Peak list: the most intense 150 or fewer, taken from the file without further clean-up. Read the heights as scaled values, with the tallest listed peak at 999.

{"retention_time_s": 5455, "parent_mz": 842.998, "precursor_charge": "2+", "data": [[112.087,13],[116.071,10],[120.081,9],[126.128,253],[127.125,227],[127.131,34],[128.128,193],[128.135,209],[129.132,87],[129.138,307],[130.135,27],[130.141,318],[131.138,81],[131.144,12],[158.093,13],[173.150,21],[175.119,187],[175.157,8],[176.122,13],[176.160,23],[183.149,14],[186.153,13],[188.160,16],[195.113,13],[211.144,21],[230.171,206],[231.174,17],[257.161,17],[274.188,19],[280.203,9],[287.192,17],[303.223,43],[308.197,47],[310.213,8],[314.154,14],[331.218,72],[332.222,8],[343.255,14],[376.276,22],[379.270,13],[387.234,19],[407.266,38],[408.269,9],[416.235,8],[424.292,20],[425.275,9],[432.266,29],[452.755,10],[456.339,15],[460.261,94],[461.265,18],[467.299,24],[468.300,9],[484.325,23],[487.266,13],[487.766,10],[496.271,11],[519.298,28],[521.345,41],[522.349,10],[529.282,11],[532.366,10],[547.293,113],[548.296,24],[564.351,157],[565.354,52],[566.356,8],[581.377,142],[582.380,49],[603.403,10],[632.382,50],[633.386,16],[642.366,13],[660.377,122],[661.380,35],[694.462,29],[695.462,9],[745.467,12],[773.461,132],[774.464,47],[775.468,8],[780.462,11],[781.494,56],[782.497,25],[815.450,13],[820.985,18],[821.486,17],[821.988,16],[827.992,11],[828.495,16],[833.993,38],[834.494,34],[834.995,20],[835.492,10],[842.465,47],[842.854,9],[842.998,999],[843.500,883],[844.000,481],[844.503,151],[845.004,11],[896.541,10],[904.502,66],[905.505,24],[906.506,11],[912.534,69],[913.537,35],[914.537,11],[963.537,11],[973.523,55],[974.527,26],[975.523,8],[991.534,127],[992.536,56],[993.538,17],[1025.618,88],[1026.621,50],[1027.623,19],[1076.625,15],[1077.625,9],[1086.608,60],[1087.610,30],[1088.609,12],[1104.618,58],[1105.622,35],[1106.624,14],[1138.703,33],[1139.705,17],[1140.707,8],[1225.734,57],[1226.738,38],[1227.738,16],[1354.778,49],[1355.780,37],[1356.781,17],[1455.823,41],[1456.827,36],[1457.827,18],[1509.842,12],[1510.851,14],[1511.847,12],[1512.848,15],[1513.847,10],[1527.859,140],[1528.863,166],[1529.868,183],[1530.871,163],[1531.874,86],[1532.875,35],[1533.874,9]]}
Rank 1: [TMT6plex]-TESILMSLPPLVR
Assignment confidence: secure, 99%
Share of listed intensity explained: 84% | Bonds covered: 11 of 12 | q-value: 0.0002 | Neutral mass: 1683.981 Da | Residues the ladder does not order: P10-L11
Peak identities: R-NH3 immonium 112.09 | tag reporter 126.13 | tag reporter 127.13 | tag reporter 127.13 | tag reporter 128.13 | tag reporter 128.14 | tag reporter 129.13 | tag reporter 129.14 | tag reporter 130.14 | tag reporter 130.14 | tag reporter 131.14 | tag reporter 131.14 | y1-NH3 158.09 | y1 175.12 | y1 isotope 176.12 | internal-LP-CO 183.15 | internal-PP 195.11 | internal-LP 211.14 | tag ion 230.17 | tag ion isotope 231.17 | y2-NH3 257.16 | y2 274.19 | a1 303.22 | internal-LPP 308.20 | internal-PLV 310.21 | b1 331.22 | b1 isotope 332.22 | internal-PPLV 407.27 | internal-PPLV isotope 408.27 | a2 432.27 | b2 460.26 | b2 isotope 461.27 | y4-NH3 467.30 | y4-NH3 isotope 468.30 | y4 484.33 | a3 519.30 | b3-H2O 529.28 | b3 547.29 | b3 isotope 548.30 | y5-NH3 564.35 | y5-NH3 isotope 565.35 | y5-NH3 2nd isotope 566.36 | y5 581.38 | y5 isotope 582.38 | a4 632.38 | a4 isotope 633.39 | b4-H2O 642.37 | b4 660.38 | b4 isotope 661.38 | y6 694.46 | y6 isotope 695.46 | a5 745.47 | b5 773.46 | b5 isotope 774.46 | b5 2nd isotope 775.47 | y7 781.49 | y7 isotope 782.50 | p-H2O 2+ 833.99 | p-H2O 2+ isotope 834.49 | p-H2O 2+ 2nd isotope 835.00 | p-H2O 2+ 3rd isotope 835.49 | p 2+ 843.00 | p 2+ isotope 843.50 | p 2+ 2nd isotope 844.00 | p 2+ 3rd isotope 844.50 | b6 904.50 | b6 isotope 905.51 | b6 2nd isotope 906.51 | y8 912.53 | y8 isotope 913.54 | y8 2nd isotope 914.54 | a7 963.54 | b7-H2O 973.52 | b7-H2O isotope 974.53 | b7-H2O 2nd isotope 975.52 | b7 991.53 | b7 isotope 992.54 | b7 2nd isotope 993.54 | y9 1025.62 | y9 isotope 1026.62 | y9 2nd isotope 1027.62 | a8 1076.63 | a8 isotope 1077.63 | b8-H2O 1086.61 | b8-H2O isotope 1087.61 | b8-H2O 2nd isotope 1088.61 | b8 1104.62 | b8 isotope 1105.62 | b8 2nd isotope 1106.62 | y10 1138.70 | y10 isotope 1139.71 | y10 2nd isotope 1140.71 | y11 1225.73 | y11 isotope 1226.74 | y11 2nd isotope 1227.74 | y12 1354.78 | y12 isotope 1355.78 | y12 2nd isotope 1356.78

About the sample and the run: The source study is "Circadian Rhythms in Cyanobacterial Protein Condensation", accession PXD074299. Sample from Synechococcus elongatus PCC 7942 = FACHB-805. Pellet and supernatant proteins chloroform-methanol extracted, trypsin digested, TMT labelled and fractionated; nano C18 Reprosil column, 180 min ACN gradient, Orbitrap Fusion Lumos DDA top20 HCD. Sample details: strain: PCC 7942; time: dusk; extract: insoluble pellet fraction. The sample was digested using trypsin. Which instrument and fragmentation? Orbitrap Fusion Lumos and HCD.